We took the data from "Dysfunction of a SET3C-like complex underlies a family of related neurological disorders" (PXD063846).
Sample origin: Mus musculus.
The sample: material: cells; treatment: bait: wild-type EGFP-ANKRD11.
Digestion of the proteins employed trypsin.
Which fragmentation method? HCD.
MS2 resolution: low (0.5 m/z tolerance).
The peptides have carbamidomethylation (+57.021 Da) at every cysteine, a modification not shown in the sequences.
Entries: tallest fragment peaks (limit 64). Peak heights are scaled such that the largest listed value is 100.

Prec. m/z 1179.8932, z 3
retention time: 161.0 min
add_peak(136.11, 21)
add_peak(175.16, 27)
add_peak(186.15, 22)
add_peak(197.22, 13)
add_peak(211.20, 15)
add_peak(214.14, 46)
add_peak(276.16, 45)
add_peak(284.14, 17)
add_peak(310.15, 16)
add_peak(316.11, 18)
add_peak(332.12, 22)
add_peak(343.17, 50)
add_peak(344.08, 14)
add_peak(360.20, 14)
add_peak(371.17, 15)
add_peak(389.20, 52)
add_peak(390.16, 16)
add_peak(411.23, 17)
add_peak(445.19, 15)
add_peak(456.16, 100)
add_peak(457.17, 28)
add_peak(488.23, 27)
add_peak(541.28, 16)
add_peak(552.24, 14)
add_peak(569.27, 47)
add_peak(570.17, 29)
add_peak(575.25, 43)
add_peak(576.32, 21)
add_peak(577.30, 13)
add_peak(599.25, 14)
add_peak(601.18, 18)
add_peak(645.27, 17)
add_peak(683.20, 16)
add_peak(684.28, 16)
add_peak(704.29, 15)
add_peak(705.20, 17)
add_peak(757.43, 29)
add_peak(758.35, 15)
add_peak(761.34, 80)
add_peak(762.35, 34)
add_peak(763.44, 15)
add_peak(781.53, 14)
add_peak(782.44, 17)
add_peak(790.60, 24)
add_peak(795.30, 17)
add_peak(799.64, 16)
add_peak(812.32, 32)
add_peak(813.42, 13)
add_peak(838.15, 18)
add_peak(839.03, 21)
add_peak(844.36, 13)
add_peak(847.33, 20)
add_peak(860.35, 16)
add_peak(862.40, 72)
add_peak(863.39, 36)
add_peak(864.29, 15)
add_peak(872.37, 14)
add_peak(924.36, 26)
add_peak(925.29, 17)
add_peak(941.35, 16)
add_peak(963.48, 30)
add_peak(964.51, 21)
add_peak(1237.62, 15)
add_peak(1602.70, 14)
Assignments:
136.11 imm Y
175.16 y1
214.14 b2
276.16 y2
343.17 b3
371.17 y3-H2O
389.20 y3
390.16 y3 13C
456.16 b4
457.17 b4 13C
488.23 y4
541.28 a5
552.24 b5-NH3
569.27 b5
575.25 y5
576.32 y5 13C
683.20 b6
704.29 y6
761.34 y7
762.35 y7 13C
782.44 b14^2
795.30 b7-NH3
812.32 b7
813.42 b7 13C
839.03 b15^2
844.36 y8-H2O
862.40 y8
863.39 y8 13C
924.36 b8-NH3
925.29 b8-NH3 13C
941.35 b8
963.48 y9
964.51 y9 13C
Best hit: NVELINEEAAMFDSLLM[Oxidation]DSYVSSTTGESVITR - 0.65; alternatively NVELINEEAAM[Oxidation]FDSLLMDSYVSSTTGESVITR - 0.35
The fragments leave the site open.
Protein: Importin subunit alpha-7 (Kpna6, O35345)
Taxon: Mus musculus
Precursor neutral mass: 3536.658 Da